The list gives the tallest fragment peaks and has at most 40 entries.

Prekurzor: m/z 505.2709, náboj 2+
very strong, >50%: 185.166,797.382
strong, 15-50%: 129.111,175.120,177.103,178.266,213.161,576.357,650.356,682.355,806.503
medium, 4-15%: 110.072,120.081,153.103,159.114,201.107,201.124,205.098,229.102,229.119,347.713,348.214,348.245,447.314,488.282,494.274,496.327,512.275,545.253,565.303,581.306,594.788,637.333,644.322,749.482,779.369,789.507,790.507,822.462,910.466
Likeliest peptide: VIDTSTAFR (prob. 99%)
Modifications: none | Precursor error: +3.2 ppm | Bond coverage: 6 of 8 | Protein: N-acetyl-gamma-glutamyl-phosphate reductase (argC, Q2K9W7) | Species: Rhizobium etli | Order taken from the database: T6-F8
Annotated peaks:
175.120 → y1
494.274 → y4
581.306 → y5
682.355 → y6
797.382 → y7
910.466 → y8
213.161 → b2
779.369 → y7-H2O
185.166 → a2
201.124 → int. ID-CO
229.119 → int. ID
120.081 → immonium F

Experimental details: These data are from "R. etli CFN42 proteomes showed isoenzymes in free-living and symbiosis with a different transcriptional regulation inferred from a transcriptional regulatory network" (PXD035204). The specimen is from Rhizobium etli CFN 42. Enzymatic digestion was performed using trypsin. Instrument and fragmentation method: LTQ, HCD.